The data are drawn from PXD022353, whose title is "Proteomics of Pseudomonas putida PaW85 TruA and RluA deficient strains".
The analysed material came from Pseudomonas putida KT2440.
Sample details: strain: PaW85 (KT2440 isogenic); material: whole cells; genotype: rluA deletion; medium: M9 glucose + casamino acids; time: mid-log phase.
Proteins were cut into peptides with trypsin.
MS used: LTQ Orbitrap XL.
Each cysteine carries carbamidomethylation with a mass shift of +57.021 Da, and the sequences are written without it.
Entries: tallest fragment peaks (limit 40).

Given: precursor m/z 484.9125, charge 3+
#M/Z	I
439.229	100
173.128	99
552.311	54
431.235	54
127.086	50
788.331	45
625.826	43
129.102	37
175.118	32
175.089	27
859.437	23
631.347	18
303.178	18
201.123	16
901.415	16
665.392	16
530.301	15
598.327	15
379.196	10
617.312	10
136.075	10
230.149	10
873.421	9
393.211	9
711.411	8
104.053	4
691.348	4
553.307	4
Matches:
  AMERDGQLIYTR (99%)
PTMs: none
Chemical formula: C61H101N19O20S
Error: -2.4 ppm
Backbone bonds with an ion: 6 of 11
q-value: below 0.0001
From protein: Ribonuclease R (rnr, Q88DE6)
Protein positions: 65-76
Species: Pseudomonas putida
Neutral mass: 1451.716 Da
Assigned peaks: {"175.118": "y1", "439.229": "y3", "552.311": "y4", "665.392": "y5", "625.826": "y10 2+", "691.348": "y11 2+", "788.331": "b7", "901.415": "b8", "617.312": "y10-NH3 2+", "175.089": "a2", "873.421": "a8", "104.053": "immonium M", "136.075": "immonium Y"}
Probable co-eluting peptide: SITKYPMTVQGAR (3+), giving b2 201.123, y3 303.178, y4 431.235, y5 530.301, y6 631.347, y8 859.437